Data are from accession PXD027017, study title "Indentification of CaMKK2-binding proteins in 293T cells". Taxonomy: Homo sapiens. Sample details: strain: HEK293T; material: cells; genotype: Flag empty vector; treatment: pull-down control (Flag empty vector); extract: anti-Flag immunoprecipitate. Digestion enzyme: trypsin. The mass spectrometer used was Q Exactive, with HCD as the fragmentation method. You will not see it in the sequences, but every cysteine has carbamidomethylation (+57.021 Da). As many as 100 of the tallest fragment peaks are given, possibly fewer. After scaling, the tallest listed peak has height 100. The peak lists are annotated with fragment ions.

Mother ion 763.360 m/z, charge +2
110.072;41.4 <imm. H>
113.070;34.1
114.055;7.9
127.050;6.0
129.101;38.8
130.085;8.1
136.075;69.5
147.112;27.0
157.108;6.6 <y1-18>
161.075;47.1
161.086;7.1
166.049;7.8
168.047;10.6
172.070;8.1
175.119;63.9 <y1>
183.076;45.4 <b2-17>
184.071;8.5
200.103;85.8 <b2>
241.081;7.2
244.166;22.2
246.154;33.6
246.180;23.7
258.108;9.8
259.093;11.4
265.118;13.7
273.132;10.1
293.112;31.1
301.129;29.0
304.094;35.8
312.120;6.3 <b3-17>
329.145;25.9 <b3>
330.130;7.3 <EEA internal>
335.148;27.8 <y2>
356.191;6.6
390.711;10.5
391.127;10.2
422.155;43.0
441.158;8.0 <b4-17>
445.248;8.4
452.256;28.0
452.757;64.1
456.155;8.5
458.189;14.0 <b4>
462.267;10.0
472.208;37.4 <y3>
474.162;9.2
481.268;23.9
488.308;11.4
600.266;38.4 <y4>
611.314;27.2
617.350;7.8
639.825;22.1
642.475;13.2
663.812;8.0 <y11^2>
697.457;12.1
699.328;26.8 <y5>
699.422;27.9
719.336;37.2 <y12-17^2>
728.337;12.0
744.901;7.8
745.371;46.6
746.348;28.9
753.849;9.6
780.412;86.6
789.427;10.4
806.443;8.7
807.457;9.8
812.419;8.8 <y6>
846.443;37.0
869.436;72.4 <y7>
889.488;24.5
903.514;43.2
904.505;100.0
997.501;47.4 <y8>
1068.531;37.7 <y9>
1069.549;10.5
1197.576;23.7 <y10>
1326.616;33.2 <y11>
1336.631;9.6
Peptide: AQEEAQGLVQHCR, almost certain, 99%
PTMs: only the fixed ones; Elemental formula: C61H100N22O22S; Monoisotopic mass: 1524.7103 Da; Share of listed intensity explained: 35%; Bond coverage: 11 of 12; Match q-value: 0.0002; From protein: Protein downstream neighbor of Son (DONSON, Q9NYP3); Protein positions: 179-191; Neutral mass: 1524.705 Da; Residues whose order the peaks leave open: A1-Q2